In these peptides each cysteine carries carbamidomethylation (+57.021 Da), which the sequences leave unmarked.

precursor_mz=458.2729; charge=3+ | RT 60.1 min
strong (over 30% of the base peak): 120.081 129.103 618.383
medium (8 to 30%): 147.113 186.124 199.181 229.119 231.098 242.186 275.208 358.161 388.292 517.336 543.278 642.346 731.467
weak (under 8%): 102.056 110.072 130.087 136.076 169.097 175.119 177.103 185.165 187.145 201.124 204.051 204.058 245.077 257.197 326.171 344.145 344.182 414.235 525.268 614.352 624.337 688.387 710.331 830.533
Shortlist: {"GKLDEVITELKK": "99%"}
Chemical formula: C61H109N15O20
Error: -0.3 ppm
Bonds covered: 9 of 11
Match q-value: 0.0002
Precursor neutral mass: 1371.797 Da
Residues whose order the peaks leave open: G1-K2, L3-D4
Fragment assignments:
102.056	imm E
129.103	y1-H2O
130.087	y1-NH3
147.113	y1
169.097	b2-NH3
186.124	b2
257.197	y2-H2O
275.208	y2
326.171	internal ITE-H2O
344.145	internal DEV
344.182	internal ITE
358.161	internal LDE
388.292	y3
414.235	b4
517.336	y4
525.268	b5-H2O
543.278	b5
614.352	a6
618.383	y5
624.337	b6-H2O
642.346	b6
731.467	y6
830.533	y7

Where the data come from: The sample was digested using trypsin. Analysis was carried out on Q Exactive.